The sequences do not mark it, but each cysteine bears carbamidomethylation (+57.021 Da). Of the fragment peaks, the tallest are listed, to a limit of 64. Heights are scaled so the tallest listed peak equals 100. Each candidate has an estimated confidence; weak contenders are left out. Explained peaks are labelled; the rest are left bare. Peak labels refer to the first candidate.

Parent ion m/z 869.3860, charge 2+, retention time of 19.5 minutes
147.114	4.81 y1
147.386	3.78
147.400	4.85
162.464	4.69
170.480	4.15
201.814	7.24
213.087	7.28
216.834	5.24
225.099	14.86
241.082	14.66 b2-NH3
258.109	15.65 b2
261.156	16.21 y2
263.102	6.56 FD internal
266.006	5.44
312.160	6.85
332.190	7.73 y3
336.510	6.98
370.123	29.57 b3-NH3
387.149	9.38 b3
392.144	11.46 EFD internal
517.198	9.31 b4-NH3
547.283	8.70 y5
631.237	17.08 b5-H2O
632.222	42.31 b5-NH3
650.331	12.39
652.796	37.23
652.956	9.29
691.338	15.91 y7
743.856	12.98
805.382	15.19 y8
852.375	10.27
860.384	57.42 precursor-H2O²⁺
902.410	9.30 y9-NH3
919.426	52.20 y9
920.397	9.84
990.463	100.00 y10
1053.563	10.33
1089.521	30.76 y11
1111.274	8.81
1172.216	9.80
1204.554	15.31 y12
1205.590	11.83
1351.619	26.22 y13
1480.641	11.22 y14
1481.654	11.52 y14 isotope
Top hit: QEEFDVANNGSSQANK
Posterior probability: 0.99
Could also be: none
Chemical formula: C70H108N22O30; Calculated monoisotopic mass: 1736.7602 Da; Mass error: -1.6 ppm; Share of listed intensity explained: 73%; From protein: Tripeptidyl-peptidase 2 (TPP2, P29144); Residues: 153-168

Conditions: In terms of species, the sample is from Homo sapiens. The sample: strain: HEK293T; material: virus-like particles; genotype: GAG-eDHFR bait; treatment: methotrexate-linked reversine. For digestion, trypsin was used. Fragmentation was done with HCD.